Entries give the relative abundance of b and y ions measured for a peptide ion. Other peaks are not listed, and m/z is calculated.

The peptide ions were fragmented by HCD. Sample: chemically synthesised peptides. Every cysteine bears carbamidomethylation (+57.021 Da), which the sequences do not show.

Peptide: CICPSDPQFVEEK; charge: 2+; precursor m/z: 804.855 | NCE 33
147.113;33.7 y1
274.122;49.4 b2
276.155;12.1 y2
405.198;8.5 y3
434.153;19.8 b3
504.266;10.6 y4
876.446;100.0 y7
991.473;24.5 y8
1078.505;20.7 y9
1175.558;54.9 y10

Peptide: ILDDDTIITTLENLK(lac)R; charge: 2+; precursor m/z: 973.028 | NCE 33
175.119;13.2 y1
227.175;14.3 b2
342.202;7.0 b3
375.235;6.0 y2
457.229;5.7 b4
488.319;3.9 y3
572.256;5.7 b5
602.362;17.8 y4
673.304;20.8 b6
731.405;18.4 y5
786.388;6.6 b7
844.489;18.4 y6
899.472;1.1 b8
945.536;31.3 y7
1046.584;89.9 y8
1159.668;100.0 y9
1272.752;26.5 y10
1373.800;14.0 y11
1488.827;7.0 y12
1603.854;4.4 y13
1718.881;10.5 y14
1831.965;0.8 y15

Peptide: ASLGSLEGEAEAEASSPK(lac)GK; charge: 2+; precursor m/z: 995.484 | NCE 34
147.113;15.1 y1
204.134;12.9 y2
329.182;8.0 b4
404.250;11.9 y3
416.214;5.6 b5
501.303;100.0 y4
588.335;29.3 y5
675.367;22.4 y6
746.404;30.7 y7
875.447;10.3 y8
946.484;24.0 y9
1075.527;20.2 y10
1146.564;33.1 y11
1332.628;38.6 y13
1461.670;13.6 y14

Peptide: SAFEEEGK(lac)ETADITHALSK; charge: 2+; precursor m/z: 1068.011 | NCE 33
147.113;69.8 y1
159.076;19.2 b2
234.145;55.3 y2
306.145;64.6 b3
347.229;52.6 y3
418.266;48.0 y4
435.187;26.3 b4
555.325;85.4 y5
564.230;21.7 b5
656.373;76.8 y6
769.457;27.2 y7
884.484;40.5 y8
955.521;39.9 y9
1056.568;74.9 y10
1185.611;71.8 y11
1385.727;22.1 y12
1442.749;100.0 y13
1571.791;29.5 y14
1700.834;19.6 y15